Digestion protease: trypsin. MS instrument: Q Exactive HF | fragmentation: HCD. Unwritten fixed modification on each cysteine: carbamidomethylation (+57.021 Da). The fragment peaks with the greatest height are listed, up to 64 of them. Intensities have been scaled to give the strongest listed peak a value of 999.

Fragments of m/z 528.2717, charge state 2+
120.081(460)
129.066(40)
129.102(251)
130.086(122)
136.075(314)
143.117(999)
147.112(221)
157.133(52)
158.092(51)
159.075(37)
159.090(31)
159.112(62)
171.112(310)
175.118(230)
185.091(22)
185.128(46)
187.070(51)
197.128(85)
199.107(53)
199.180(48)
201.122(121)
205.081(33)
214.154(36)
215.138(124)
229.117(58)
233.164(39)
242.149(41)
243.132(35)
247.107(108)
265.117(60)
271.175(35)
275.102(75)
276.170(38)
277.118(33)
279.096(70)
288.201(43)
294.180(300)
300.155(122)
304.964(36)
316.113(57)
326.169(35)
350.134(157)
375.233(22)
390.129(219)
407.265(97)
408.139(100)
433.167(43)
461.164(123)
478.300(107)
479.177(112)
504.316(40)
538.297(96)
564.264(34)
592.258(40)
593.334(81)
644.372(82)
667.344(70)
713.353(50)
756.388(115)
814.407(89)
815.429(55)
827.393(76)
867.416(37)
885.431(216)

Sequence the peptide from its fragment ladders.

The neutral mass is 1054.529 Da for the 2+ precursor at m/z 528.2717.

y ladder (C-terminus first), start = water + proton (19.018):
y1 147.112: +128.094 = K
y2 294.180: +147.068 = F
y3 407.265: +113.085 = L/I
y4 478.300: +71.035 = A
y5 593.334: +115.034 = perhaps D
y6 756.388: +163.054 = Y
y7 885.431: +129.043 = E
End of the y ladder to MH+: 170.11 = a mass that would fit A + V, or G + L/I

From the N-terminus, the b series, with one proton (1.007) as its origin:
b2 171.112: +170.105 = a mass that would fit A + V, or G + L/I
b3 300.155: +129.043 = E

Result: [170.105 Da]EY[115.034 Da]ALFK, incomplete where a mass is shown. Mass does not tell L from I, so L stands for either.

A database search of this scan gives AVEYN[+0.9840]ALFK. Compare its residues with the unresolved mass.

AV weighs 170.106, for the gap of 170.105.
N[+0.9840] weighs 115.027, for the gap of 115.034.
Its calculated mass is 1054.534 Da, and the precursor gives 1054.529.

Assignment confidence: 99%
Peak labels: 147.11 -> y1 | 294.18 -> y2 | 407.27 -> y3 | 478.30 -> y4 | 593.33 -> y5 | 756.39 -> y6 | 885.43 -> y7 | 171.11 -> b2 | 300.16 -> b3 | 129.10 -> y1-H2O | 130.09 -> y1-NH3 | 276.17 -> y2-H2O | 867.42 -> y7-H2O | 143.12 -> a2 | 157.13 -> int AL-CO | 159.08 -> int N[+0.9840]A-CO | 185.13 -> int AL | 187.07 -> int N[+0.9840]A | 201.12 -> int VE-CO | 229.12 -> int VE | 279.10 -> int YN[+0.9840] | 350.13 -> int YN[+0.9840]A | 390.13 -> int EYN[+0.9840]-H2O | 408.14 -> int EYN[+0.9840] | 479.18 -> int EYN[+0.9840]A | 120.08 -> immonium F | 136.08 -> immonium Y